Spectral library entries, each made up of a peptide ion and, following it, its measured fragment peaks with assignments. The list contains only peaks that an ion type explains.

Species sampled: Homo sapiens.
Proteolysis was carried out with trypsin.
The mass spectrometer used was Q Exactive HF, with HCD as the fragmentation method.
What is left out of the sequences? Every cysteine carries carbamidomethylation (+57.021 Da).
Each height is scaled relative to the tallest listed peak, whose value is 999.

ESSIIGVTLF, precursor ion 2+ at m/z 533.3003
74.061   66 (immonium T), 84.045   15 (immonium E-H2O), 86.097   999 (immonium L/I), 102.056   13 (a_1),
120.082   306 (immonium F), 166.087   303 (y_1), 173.129   46 (SI-CO internal), 183.114   15 (SI-H2O internal),
187.145   155 (TL-CO internal), 189.086   12 (a_2), 197.130   19 (TL-H2O internal), 199.072   33 (b_2-H2O),
201.124   29 (SI internal), 215.140   130 (TL internal), 217.082   21 (b_2), 240.137   62 (GVT-H2O internal),
258.147   55 (GVT internal), 279.172   82 (y_2), 286.098   48 (b_3-H2O), 304.115   25 (b_3),
389.201   27 (a_4), 399.191   127 (b_4-H2O), 401.237   16 (SSII internal), 417.194   46 (b_4),
502.286   15 (a_5), 512.280   47 (b_5-H2O), 530.282   22 (b_5), 569.299   41 (b_6-H2O),
587.294   14 (b_6), 769.413   19 (b_8-H2O), 787.425   12 (b_8)
Confidence in the match: confident